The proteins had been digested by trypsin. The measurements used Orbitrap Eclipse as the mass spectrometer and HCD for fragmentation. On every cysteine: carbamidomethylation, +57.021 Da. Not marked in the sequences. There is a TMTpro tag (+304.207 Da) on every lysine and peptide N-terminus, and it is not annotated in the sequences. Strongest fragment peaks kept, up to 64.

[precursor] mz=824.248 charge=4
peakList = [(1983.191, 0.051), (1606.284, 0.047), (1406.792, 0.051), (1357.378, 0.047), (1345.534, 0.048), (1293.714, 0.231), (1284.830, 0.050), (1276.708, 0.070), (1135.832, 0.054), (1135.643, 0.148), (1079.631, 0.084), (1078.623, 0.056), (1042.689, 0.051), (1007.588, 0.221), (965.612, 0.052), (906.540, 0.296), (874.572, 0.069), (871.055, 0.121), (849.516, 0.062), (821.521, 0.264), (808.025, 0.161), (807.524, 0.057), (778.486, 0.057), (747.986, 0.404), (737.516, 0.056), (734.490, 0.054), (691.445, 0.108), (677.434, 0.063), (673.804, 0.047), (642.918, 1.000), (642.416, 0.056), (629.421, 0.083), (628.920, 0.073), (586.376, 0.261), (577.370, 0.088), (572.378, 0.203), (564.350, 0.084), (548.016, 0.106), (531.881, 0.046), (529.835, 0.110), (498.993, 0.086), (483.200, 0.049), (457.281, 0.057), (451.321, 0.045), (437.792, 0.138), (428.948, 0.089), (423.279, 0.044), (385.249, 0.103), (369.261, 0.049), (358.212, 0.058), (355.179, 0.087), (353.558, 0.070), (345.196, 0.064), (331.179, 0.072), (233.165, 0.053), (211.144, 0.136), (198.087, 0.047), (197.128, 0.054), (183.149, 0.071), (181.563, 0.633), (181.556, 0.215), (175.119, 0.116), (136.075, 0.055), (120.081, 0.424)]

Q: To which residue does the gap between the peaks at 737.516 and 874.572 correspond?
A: With a residue mass of 137.059, histidine (H) matches the gap of 137.056.

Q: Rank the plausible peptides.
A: KHPSLIPLFVFIGTGATGATLYLLR
Certainty: 0.99

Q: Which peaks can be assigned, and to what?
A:
120.08 imm. F
136.08 imm. Y
175.12 y_1
183.15 int(IP-CO)
211.14 int(IP)
353.56 b_4³⁺
358.21 int(PLF)
369.26 b_1²⁺
428.95 b_6³⁺
437.79 b_2²⁺
457.28 int(PLFV)
498.99 b_8³⁺
529.84 b_4²⁺
548.02 b_9³⁺
564.35 y_4
577.37 b_5-H2O²⁺
586.38 b_5²⁺
642.92 b_6²⁺
677.43 y_5
691.45 b_7²⁺
737.52 b_1
747.99 b_8²⁺
778.49 y_6
821.52 b_9²⁺
849.52 y_7
871.06 b_10²⁺
874.57 b_2
906.54 y_8
1007.59 y_9
1078.62 y_10
1135.64 y_11
1284.83 b_6
1293.71 y_13
1406.79 y_14

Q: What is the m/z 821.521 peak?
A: The peak at m/z 821.521 is the ion b_9²⁺, which here means the first 9 residues (KHPSLIPLF), charge 2+.

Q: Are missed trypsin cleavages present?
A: It contains 1, located after K1.